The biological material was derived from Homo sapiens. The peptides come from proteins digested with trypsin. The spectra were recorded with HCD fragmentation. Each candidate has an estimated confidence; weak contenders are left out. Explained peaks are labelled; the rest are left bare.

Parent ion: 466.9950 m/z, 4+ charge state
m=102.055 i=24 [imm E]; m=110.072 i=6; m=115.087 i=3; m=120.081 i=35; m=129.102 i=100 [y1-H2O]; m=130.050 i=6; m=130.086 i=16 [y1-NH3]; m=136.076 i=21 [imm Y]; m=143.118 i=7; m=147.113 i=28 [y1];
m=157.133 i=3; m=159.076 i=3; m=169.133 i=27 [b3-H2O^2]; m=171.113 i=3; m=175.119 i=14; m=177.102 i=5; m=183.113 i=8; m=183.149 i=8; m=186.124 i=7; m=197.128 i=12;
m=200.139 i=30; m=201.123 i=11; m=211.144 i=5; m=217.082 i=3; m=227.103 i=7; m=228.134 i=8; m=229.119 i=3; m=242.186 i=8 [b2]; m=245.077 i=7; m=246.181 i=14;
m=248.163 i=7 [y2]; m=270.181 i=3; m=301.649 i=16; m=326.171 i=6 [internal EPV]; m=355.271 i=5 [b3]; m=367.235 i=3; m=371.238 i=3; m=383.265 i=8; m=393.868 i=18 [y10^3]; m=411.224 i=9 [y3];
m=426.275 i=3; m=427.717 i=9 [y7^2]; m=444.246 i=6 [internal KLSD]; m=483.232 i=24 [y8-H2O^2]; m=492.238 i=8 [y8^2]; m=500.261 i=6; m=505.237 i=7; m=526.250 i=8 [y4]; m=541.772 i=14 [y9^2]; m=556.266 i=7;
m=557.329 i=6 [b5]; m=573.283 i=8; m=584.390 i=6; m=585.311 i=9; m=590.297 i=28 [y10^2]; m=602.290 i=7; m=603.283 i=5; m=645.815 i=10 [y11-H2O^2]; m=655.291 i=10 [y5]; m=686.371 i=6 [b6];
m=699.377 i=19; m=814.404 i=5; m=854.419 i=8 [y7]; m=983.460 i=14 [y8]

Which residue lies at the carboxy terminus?
Lysine, written K.

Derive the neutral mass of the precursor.
The expression (m/z − 1.00728) × 4 evaluates to 1863.951 Da.

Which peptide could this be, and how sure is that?
IKLSDEPVEAKEDYTK (0.99)